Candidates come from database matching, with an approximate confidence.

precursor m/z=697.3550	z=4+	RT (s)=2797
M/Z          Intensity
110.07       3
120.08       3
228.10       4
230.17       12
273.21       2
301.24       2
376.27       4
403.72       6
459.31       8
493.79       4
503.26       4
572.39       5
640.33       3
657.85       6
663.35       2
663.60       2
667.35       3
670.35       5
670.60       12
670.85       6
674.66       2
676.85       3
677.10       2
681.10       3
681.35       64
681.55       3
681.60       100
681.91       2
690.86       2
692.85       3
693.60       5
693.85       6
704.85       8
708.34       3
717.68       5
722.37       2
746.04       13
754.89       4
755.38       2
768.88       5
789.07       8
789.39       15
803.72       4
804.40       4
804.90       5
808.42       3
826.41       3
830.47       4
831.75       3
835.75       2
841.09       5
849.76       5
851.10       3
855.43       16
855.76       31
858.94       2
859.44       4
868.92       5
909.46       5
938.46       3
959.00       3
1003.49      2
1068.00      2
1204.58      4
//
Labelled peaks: 376.27 [y1], 804.90 [y11++], 503.26 [b3], 403.72 [b5++], 640.33 [b10++], 704.85 [b11++], 768.88 [b12++], 804.40 [b13++], 868.92 [b14++], 674.66 [b16+++], 717.68 [b17+++], 755.38 [b18+++], 459.31 [y2-CH4SO], 572.39 [y3-CH4SO], 830.47 [y5-CH4SO], 789.39 [b5-NH3], 938.46 [b15-NH3++], 681.35 [prec-CH4SO++++], 692.85 [prec-H2O++++], 120.08 [F immonium], 230.17 [intact tag], 681.60 [prec-CH4SO++++ isotope]
Candidate peptides: {"[TMT6plex]-EGSFRVTTATEQAEREEIM[Oxidation]K[TMT6plex]": "99%"}
Mods: a TMT 6/10/11-plex tag on the N-terminus, oxidation on M19 and a TMT 6/10/11-plex tag on K20 | Elemental formula: C112[13C]8H198N30[15N]2O41S | Calculated monoisotopic mass: 2785.4322 Da | Error: -14.8 ppm | Matched intensity: 57% | Bond coverage: 12 of 19 | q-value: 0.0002 | Protein: Protein numb homolog (Numb, Q9QZS3) | Location: 192-211 | Stretches of unproven order: E1-S3, F4-R5, V6-A9, R15-E16

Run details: The origin of the sample is Mus musculus. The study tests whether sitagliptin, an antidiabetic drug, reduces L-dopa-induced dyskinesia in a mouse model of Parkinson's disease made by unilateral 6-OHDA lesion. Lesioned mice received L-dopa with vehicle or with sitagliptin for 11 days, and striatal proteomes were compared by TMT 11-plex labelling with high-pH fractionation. Experimental condition: run type: fraction series; material: striatum; mixed conditions: vehicle + L-dopa and sitagliptin + L-dopa; fraction: fraction 09. The digestion used trypsin. Spectra were recorded on Orbitrap Exploris 240 using HCD fragmentation.